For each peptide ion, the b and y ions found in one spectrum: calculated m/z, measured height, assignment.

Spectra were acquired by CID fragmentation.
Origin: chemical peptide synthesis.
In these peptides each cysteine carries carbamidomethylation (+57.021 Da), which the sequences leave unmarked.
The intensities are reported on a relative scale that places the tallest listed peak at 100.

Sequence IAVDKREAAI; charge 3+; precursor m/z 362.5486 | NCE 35
486.777[100] = y9^2+
451.259[59] = y8^2+
344.211[18] = y6^2+
185.128[9] = b2
477.772[8] = b9^2+
401.725[3] = y7^2+
399.224[3] = b4
132.102[1] = y1
442.253[1] = b8^2+
284.197[1] = b3
687.415[1] = y6
203.139[1] = y2
406.735[1] = b7^2+
559.320[1] = y5
802.442[1] = y7
274.176[1] = y3
403.219[1] = y4
264.163[1] = b5^2+
280.164[1] = y5^2+
527.319[1] = b5

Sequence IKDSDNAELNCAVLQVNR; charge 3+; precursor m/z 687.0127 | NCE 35
629.373[100] = y5
715.833[53] = b13^2+
516.289[50] = y4
728.441[47] = y6
630.780[38] = b11^2+
772.375[32] = b14^2+
885.938[30] = b16^2+
836.404[28] = b15^2+
388.230[26] = y3
666.298[24] = b12^2+
799.478[22] = y7
942.960[17] = b17^2+
873.395[13] = b8
289.162[12] = y2
658.343[9] = y11^2+
986.479[9] = b9
537.280[7] = y9^2+
959.509[7] = y8
550.765[6] = b10^2+
559.272[6] = b5
744.352[6] = b7
315.190[4] = y5^2+
364.724[4] = y6^2+
1073.552[4] = y9
480.258[4] = y8^2+
673.315[4] = b6
1100.522[3] = b10
1331.590[3] = b12
1430.658[3] = b13
242.186[3] = b2
493.743[2] = b9^2+
693.862[2] = y12^2+
909.426[2] = y16^2+
1186.636[2] = y10
400.243[1] = y7^2+
750.883[1] = y13^2+
258.648[1] = y4^2+
1315.679[1] = y11
1260.552[1] = b11
851.912[1] = y15^2+
372.680[1] = b7^2+
808.396[1] = y14^2+
444.245[1] = b4
357.213[1] = b3
337.161[1] = b6^2+

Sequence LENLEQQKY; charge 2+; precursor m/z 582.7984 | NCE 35
922.463[100] = y7
695.336[53] = y5
855.421[51] = b7
566.293[42] = y4
243.134[41] = b2
470.261[34] = b4
599.304[32] = b5
357.177[32] = b3
310.176[30] = y2
492.261[30] = b8^2+
983.516[30] = b8
808.420[23] = y6
727.362[20] = b6
438.235[12] = y3
461.735[12] = y7^2+
182.081[8] = y1
526.256[6] = y8^2+
1051.505[5] = y8
404.714[1] = y6^2+

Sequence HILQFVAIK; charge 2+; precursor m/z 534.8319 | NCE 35
818.513[100] = y7
251.150[28] = b2
931.598[18] = y8
809.467[16] = b7
922.551[11] = b8
705.429[11] = y6
738.430[7] = b6
369.719[5] = b6^2+
331.234[5] = y3
577.371[4] = y5
639.361[4] = b5
405.237[3] = b7^2+
260.197[3] = y2
364.234[2] = b3
492.293[2] = b4
430.302[2] = y4
466.302[1] = y8^2+
320.184[1] = b5^2+
409.760[1] = y7^2+
461.779[1] = b8^2+
353.218[1] = y6^2+
246.650[1] = b4^2+
289.189[1] = y5^2+

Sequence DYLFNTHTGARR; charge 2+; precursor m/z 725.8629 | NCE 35
668.349[100] = y11^2+
1276.607[7] = b11
392.182[3] = b3
279.098[3] = b2
539.250[2] = b4
697.385[2] = y6
459.279[2] = y4
530.276[2] = y9^2+
638.807[2] = b11^2+
560.326[2] = y5
891.400[1] = b7
754.341[1] = b6
653.293[1] = b5
912.476[1] = y8
586.818[1] = y10^2+
525.238[1] = b9^2+
1120.506[1] = b10
399.720[1] = y7^2+
798.433[1] = y7
992.447[1] = b8
402.257[1] = y3
1049.469[1] = b9
349.196[1] = y6^2+
331.220[1] = y2
1172.628[1] = y10
446.203[1] = b7^2+
1059.544[1] = y9

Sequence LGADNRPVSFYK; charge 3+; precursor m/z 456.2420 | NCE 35
627.317[100] = y11^2+
627.321[100] = b6
598.807[51] = y10^2+
505.775[26] = y8^2+
563.288[13] = y9^2+
357.177[6] = b4
171.113[5] = b2
740.398[1] = y6
242.150[1] = b3
370.703[1] = y6^2+
314.164[1] = b6^2+
544.277[1] = y4
610.807[1] = b11^2+
448.753[1] = y7^2+
412.225[1] = b8^2+
529.275[1] = b10^2+
643.345[1] = y5
310.176[1] = y2
147.113[1] = y1
1057.542[1] = b10
362.690[1] = b7^2+
471.220[1] = b5
272.642[1] = y4^2+
823.442[1] = b8
229.126[1] = y3^2+
1125.569[1] = y9
322.176[1] = y5^2+